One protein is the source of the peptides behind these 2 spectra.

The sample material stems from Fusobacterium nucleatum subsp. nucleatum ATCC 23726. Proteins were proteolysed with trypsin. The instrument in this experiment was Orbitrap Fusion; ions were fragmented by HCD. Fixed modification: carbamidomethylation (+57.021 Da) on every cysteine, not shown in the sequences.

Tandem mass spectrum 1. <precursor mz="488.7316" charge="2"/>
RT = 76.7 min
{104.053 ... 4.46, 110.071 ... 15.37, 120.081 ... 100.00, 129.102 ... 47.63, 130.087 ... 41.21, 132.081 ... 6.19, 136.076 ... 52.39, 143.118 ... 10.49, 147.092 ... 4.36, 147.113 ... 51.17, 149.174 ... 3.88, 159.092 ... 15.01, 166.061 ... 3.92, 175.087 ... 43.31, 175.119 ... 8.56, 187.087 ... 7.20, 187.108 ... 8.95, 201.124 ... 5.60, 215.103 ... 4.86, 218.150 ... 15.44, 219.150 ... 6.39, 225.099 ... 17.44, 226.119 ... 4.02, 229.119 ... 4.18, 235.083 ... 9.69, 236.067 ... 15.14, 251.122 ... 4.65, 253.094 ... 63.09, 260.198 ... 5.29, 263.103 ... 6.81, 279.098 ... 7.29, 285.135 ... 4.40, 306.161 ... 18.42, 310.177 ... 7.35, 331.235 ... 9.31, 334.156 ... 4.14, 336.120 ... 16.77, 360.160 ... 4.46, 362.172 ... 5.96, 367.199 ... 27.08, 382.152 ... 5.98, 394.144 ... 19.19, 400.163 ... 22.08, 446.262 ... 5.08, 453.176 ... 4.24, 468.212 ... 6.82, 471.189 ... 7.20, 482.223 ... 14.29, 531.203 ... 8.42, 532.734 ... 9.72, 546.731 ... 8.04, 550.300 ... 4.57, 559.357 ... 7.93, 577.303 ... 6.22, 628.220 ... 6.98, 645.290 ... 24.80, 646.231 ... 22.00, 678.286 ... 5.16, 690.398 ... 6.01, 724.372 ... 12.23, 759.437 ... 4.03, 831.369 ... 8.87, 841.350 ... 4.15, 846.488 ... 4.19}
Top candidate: DHFMDLAK (firm, 99%)
Ion assignments:
* 104.053 = Imm-M
* 110.071 = Imm-H
* 120.081 = Imm-F
* 129.102 = y1-H2O
* 130.087 = y1-NH3
* 147.113 = y1
* 201.124 = y2-NH3
* 218.150 = y2
* 225.099 = a2
* 229.119 = int. DL
* 235.083 = b2-H2O
* 253.094 = b2
* 285.135 = int. HF
* 331.235 = y3
* 360.160 = int. MDL
* 382.152 = b3-H2O
* 394.144 = int. FMD
* 400.163 = b3
* 446.262 = y4
* 531.203 = b4
* 577.303 = y5
* 628.220 = b5-H2O
* 646.231 = b5
* 724.372 = y6

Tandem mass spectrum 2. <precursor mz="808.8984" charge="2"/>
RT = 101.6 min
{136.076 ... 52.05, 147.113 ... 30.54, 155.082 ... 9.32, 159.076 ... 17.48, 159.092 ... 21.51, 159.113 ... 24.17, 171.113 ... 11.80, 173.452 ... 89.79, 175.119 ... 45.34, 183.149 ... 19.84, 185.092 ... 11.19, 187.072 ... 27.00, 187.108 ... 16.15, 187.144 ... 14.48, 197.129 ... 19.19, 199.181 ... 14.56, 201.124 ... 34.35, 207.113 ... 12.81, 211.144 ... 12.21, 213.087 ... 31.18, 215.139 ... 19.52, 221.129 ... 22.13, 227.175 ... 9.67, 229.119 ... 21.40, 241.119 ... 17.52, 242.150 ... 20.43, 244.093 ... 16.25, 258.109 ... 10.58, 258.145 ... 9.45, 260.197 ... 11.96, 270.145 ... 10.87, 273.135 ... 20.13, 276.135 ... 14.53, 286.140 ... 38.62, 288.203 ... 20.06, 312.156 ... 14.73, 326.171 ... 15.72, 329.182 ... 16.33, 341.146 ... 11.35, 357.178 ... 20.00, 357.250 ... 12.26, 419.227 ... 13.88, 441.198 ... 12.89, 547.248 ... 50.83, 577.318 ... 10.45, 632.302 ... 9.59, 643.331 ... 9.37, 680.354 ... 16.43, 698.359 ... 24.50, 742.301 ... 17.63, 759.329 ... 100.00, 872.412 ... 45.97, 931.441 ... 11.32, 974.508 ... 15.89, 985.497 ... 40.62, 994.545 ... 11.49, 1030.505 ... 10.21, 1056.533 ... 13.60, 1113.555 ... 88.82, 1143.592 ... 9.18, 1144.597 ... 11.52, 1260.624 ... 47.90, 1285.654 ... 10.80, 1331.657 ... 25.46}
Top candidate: N(deam)AVAFGALLPDQEDR (firm, 98%)
Ion assignments:
* 159.076 = a2
* 171.113 = int. AV
* 175.119 = y1
* 183.149 = int. LP-CO
* 185.092 = int. PD-CO
* 187.072 = b2
* 199.181 = int. LL-CO
* 211.144 = int. LP
* 213.087 = int. PD
* 227.175 = int. LL
* 242.150 = int. AVA
* 244.093 = int. DQ
* 258.109 = int. QE
* 258.145 = a3
* 276.135 = int. AFG
* 286.140 = b3
* 326.171 = int. LPD
* 329.182 = a4
* 341.146 = int. PDQ
* 357.178 = b4
* 547.248 = y4
* 632.302 = b7
* 742.301 = y6-NH3
* 759.329 = y6
* 872.412 = y7
* 985.497 = y8
* 1056.533 = y9
* 1113.555 = y10
* 1260.624 = y11
* 1331.657 = y12

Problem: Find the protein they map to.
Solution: Putative dipeptidase (pepD2, D5RFX7).

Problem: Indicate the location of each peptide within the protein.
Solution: DHFMDLAK (46-53), NAVAFGALLPDQEDR (409-423).

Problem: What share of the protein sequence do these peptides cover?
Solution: The peptides include 23 of the 452 residues of the protein (5%).